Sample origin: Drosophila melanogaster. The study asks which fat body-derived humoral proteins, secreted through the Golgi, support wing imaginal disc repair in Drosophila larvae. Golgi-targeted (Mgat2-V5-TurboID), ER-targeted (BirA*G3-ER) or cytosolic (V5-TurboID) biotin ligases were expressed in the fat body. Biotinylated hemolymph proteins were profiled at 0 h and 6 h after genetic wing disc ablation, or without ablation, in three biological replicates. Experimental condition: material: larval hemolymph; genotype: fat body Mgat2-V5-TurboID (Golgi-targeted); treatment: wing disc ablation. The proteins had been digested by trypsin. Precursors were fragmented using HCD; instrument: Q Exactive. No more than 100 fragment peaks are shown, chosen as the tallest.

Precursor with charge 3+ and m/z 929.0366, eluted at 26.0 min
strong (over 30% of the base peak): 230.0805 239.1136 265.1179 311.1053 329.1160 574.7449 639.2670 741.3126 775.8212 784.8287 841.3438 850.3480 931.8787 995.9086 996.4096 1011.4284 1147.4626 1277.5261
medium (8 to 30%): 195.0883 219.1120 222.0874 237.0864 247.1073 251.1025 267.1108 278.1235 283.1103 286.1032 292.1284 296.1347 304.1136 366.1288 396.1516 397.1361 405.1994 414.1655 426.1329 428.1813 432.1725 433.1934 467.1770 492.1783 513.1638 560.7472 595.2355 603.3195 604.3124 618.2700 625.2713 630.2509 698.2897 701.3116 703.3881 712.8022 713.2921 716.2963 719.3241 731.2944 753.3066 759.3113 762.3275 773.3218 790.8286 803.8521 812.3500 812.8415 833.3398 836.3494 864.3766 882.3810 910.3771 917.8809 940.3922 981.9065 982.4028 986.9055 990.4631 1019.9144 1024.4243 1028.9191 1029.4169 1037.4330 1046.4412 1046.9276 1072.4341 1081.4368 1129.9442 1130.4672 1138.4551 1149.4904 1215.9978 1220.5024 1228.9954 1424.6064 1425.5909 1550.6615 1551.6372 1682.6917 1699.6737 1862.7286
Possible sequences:
* THGHGQTYEHEFGSMYQTSDYM(+15.99)Y, confident
Modifications: oxidation on M22
Calculated monoisotopic mass: 2784.0857 Da
Share of listed intensity explained: 69%
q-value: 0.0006
Protein's organism: Drosophila melanogaster
Specificity: one end was not made by the enzyme
Stretches of unproven order: T1-H2, G5-Q6, S19-D20, M22-Y23
Explained peaks: 329.1160 = y2, 492.1783 = y3, 239.1136 = b2, 296.1347 = b3, 433.1934 = b4, 618.2700 = b6, 719.3241 = b7, 882.3810 = b8, 1011.4284 = b9, 574.7449 = b10^2+, 1277.5261 = b11, 639.2670 = b11^2+, 1424.6064 = b12, 712.8022 = b12^2+, 741.3126 = b13^2+, 784.8287 = b14^2+, 1699.6737 = b15, 850.3480 = b15^2+, 931.8787 = b16^2+, 995.9086 = b17^2+, 1046.4412 = b18^2+, 1147.4626 = b20^2+, 1228.9954 = b21^2+, 265.1179 = y2-64, 311.1053 = y2-18, 428.1813 = y3-64, 278.1235 = b3-18, 701.3116 = b7-18, 864.3766 = b8-18, 1130.4672 = b10-18, 775.8212 = b14-18^2+, 841.3438 = b15-18^2+, 986.9055 = b17-18^2+, 1037.4330 = b18-18^2+, 1081.4368 = b19-17^2+, 1138.4551 = b20-18^2+, 405.1994 = a4, 195.0883 = int(HG), 267.1108 = int(EH), 286.1032 = int(TSD-18), 292.1284 = int(YQ), 304.1136 = int(TSD), 366.1288 = int(SDY), 396.1516 = int(EHE), 426.1329 = int(DYM(+15.99)), 432.1725 = int(QTSD), 467.1770 = int(TSDY), 513.1638 = int(SDYM(+15.99)), 996.4096 = b17^2+ iso1